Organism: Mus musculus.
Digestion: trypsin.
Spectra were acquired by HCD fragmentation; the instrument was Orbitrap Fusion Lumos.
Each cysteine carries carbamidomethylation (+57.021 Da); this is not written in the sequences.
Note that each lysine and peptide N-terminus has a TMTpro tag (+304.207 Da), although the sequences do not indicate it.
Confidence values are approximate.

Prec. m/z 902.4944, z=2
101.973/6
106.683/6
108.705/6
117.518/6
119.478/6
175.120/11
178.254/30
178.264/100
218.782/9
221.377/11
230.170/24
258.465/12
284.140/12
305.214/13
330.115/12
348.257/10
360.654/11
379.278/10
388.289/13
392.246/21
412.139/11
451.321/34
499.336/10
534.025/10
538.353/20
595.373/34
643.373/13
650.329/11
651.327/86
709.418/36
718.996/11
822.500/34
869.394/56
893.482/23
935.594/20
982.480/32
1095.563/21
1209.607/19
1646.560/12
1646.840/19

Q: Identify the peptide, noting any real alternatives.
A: SGSDW[Dioxidation]ILNGSK
Chance of being right: 90%

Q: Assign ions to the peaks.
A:
mz,ion
651.327,b4
869.394,b5
709.418,y4
822.500,y5
595.373,y3
451.321,y1
982.480,b6
893.482,parent-H2O²⁺
1095.563,b7
392.246,b1
538.353,y2
1209.607,b8
305.214,tag ion

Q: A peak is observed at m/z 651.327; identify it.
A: m/z 651.327 corresponds to b4, i.e. the first 4 residues (SGSD), charge 1+.

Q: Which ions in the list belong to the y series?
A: y1, y2, y3, y4 and y5.

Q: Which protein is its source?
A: Long-chain specific acyl-CoA dehydrogenase, mitochondrial (Acadl, P51174), residues 191 to 201.